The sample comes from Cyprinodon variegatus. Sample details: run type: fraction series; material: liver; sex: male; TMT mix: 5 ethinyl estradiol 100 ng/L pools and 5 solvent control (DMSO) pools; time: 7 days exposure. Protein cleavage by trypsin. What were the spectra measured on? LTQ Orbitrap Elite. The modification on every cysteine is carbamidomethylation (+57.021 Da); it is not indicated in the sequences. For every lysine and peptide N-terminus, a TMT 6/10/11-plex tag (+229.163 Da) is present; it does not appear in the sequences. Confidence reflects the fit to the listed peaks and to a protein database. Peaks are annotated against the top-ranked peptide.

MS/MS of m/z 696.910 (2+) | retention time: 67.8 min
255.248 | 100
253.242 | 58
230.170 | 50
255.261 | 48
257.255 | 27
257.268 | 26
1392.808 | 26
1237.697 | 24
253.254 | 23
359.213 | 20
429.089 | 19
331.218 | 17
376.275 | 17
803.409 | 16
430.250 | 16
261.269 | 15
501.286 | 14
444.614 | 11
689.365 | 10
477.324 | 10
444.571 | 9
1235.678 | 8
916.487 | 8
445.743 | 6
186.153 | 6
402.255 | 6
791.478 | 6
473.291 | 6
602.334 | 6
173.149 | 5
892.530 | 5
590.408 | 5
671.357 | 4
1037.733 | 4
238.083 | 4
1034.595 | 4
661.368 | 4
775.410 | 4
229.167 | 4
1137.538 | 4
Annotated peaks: y1 +K = 376.28; y2 +T = 477.32; y3 +L = 590.41; y5 +SN = 791.48; y6 +T = 892.53; y8 +AA = 1034.60; b1 +E = 359.21; b2 +A = 430.25; b3 +A = 501.29; b4 +T = 602.33; b5 +S = 689.37; b6 +N = 803.41; b7 +L = 916.49; b5-H2O = 671.36; a1 = 331.22; a2 = 402.26; a3 = 473.29; a5 = 661.37; a6 = 775.41; precursor = 1392.81; intact tag = 230.17
Best match: EAATSNLTK - near certain
PTMs: only the fixed ones
Formula: C54[13C]8H107N13[15N]2O20
Calculated monoisotopic mass: 1391.8026 Da
Matched intensity: 38%
Backbone bonds with an ion: 8 of 8
Organism: Cyprinodon variegatus